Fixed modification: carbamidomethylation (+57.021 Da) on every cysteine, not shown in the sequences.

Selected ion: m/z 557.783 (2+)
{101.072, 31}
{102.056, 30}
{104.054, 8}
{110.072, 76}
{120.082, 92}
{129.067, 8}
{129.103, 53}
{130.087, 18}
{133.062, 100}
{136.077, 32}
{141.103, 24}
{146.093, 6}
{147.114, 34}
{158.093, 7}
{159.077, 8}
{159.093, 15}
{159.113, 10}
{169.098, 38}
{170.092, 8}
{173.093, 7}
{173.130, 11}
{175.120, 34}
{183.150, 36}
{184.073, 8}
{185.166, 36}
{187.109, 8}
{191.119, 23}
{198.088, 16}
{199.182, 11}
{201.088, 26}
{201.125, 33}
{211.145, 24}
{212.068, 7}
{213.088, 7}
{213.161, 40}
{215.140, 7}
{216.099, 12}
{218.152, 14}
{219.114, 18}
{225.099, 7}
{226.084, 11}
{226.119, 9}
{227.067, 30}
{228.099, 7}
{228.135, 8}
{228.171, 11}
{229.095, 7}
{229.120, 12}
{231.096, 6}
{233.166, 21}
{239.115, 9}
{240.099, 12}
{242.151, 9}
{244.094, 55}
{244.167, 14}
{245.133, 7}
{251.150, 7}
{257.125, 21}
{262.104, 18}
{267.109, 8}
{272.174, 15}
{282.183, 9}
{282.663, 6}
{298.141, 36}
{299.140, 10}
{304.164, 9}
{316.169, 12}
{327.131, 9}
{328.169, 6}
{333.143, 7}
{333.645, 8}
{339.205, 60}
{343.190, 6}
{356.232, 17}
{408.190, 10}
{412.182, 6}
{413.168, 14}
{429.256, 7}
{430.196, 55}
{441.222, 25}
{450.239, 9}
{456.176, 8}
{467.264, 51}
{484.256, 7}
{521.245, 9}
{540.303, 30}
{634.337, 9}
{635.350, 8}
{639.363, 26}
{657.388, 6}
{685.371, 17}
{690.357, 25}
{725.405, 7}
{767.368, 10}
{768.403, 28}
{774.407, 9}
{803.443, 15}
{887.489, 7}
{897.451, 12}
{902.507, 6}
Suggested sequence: FAPLQQPAEN
Chance of being right: 99%
Not ruled out: none
Mods: none
Elemental formula: C50H75N13O16
Matched intensity: 34%
Bonds covered: 7 of 9
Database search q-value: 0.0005
Protein match: Uncharacterized protein (NUO4, Q5A785)
Neutral mass: 1113.551 Da
Marked peaks: 133.062 is y1, 262.104 is y2, 333.143 is y3, 430.196 is y4, 219.114 is b2, 316.169 is b3, 429.256 is b4, 685.371 is b6, 244.094 is y2-18, 412.182 is y4-18, 413.168 is y4-17, 191.119 is a2, 282.183 is int. APL, 298.141 is int. PAE, 339.205 is int. PLQ, 467.264 is int. PLQQ, 101.072 is imm. Q, 102.056 is imm. E, 120.082 is imm. F

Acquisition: The sample is from Candida albicans. Sample details: material: isolated mitochondria; extract: FASP trypsin digest. Cleaved with trypsin. Instrument: LTQ Orbitrap Elite; fragmentation: HCD.